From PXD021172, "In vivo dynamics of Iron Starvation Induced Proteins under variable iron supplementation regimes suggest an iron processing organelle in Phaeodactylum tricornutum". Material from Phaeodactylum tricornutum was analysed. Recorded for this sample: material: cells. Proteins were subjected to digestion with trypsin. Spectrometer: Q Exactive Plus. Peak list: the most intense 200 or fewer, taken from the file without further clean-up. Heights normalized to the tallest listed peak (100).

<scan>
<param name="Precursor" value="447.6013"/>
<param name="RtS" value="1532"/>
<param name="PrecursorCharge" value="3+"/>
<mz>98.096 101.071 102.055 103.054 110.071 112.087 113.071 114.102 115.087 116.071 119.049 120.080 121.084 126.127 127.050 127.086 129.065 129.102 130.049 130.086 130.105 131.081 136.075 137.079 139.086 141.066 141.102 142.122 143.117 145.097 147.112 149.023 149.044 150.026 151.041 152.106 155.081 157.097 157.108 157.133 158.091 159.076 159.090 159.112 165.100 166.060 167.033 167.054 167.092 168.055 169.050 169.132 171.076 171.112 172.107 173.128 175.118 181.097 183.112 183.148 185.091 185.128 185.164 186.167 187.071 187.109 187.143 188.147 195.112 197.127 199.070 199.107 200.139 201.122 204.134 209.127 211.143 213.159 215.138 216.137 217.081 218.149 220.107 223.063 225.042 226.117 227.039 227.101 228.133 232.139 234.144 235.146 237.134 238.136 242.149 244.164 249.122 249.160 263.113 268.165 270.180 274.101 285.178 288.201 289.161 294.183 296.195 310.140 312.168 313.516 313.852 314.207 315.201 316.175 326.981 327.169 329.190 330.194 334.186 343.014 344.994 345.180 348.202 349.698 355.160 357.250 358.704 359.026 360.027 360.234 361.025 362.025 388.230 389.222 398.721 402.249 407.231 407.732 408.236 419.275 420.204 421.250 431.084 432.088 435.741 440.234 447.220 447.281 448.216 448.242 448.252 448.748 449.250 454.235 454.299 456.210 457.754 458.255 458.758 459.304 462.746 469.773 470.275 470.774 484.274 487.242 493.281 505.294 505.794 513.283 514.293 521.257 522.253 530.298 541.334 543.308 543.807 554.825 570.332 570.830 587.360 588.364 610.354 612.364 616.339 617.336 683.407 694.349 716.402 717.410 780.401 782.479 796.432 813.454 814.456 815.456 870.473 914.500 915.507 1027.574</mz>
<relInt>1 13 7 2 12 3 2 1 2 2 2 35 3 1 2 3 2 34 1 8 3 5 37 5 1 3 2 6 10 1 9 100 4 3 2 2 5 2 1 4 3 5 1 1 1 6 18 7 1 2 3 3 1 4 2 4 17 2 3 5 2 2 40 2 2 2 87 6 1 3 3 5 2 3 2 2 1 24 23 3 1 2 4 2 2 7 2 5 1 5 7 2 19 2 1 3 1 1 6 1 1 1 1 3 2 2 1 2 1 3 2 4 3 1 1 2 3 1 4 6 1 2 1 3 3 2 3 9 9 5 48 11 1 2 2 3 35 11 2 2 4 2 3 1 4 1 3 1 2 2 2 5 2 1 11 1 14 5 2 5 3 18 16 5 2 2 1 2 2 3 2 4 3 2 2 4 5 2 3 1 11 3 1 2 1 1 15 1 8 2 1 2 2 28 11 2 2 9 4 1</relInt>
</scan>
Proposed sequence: TIVLTPEQVK[Carbamidomethyl]R (favoured)
Precursor neutral mass: 1339.782 Da
Annotated peaks: immonium Q = 101.071, immonium E = 102.055, immonium R-NH3 = 112.087, y1-H2O = 157.108, y1-NH3 = 158.091, y2-NH3 2+ = 172.107, y1 = 175.118, a2 = 187.143, a2 isotope = 188.147, b2-H2O = 197.127, b2 = 215.138, y4 2+ = 294.183, b3-H2O = 296.195, b3 = 314.207, y5-H2O 2+ = 349.698, internal PEQ = 355.160, y5 2+ = 358.704, y2 = 360.234, y6-NH3 2+ = 398.721, y6 2+ = 407.231, y6 2+ isotope = 407.732, y6 2+ 2nd isotope = 408.236, internal TPEQ = 456.210, y7 2+ = 457.754, y7 2+ isotope = 458.255, y7 2+ 2nd isotope = 458.758, y3 = 459.304, y8-H2O 2+ = 505.294, y8-H2O 2+ isotope = 505.794, y8 2+ = 514.293, y9-H2O 2+ = 554.825, y4-NH3 = 570.332, y4 = 587.360, y4 isotope = 588.364, y5 = 716.402, y5 isotope = 717.410, y6-NH3 = 796.432, y6 = 813.454, y6 isotope = 814.456, y6 2nd isotope = 815.456, y7 = 914.500, y7 isotope = 915.507